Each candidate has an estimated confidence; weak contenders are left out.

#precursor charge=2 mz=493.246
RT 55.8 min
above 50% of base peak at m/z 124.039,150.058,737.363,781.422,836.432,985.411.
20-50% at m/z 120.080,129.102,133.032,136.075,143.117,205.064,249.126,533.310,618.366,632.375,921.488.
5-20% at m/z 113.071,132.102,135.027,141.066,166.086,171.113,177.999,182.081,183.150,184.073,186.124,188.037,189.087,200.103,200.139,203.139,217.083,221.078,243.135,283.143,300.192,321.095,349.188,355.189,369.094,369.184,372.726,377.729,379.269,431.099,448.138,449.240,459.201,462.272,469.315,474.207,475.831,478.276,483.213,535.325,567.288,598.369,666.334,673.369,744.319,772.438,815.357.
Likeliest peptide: GM(ox)YGKIAVM (99%)
Mods: oxidation on M2; Formula: C43H72N10O12S2; Theoretical neutral mass: 984.4773 Da; Bond coverage: 5 of 8; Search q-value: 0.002; Source protein: DNA damage-binding protein 1 (DDB1, Q16531); Protein positions: 56-64; Protein's organism: Homo sapiens; Measured neutral mass: 984.477 Da; Order taken from the database: G1-M2, G4-I6
Identified fragments: 136.075 Y immonium, 141.066 b2-CH4SO, 150.058 y1, 205.064 b2, 249.126 y2, 349.188 int YGK, 369.184 b7^2+, 462.272 int YGKI, 618.366 y6, 666.334 b6, 673.369 b7-CH4SO, 737.363 b7, 772.438 b8-CH4SO, 781.422 y7, 836.432 b8

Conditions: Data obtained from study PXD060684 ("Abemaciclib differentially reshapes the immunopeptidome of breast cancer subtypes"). Organism(s): Homo sapiens. The study examines how the CDK4/6 inhibitor abemaciclib remodels the MHC class I immunopeptidome of breast cancer cells. This dataset covers HR+ CAMA-1 cells treated with abemaciclib or DMSO vehicle, with MHC-I associated peptides analysed by label-free LC-MS/MS. Which protease was used? None; the peptides were measured undigested. Instrument: LTQ FT.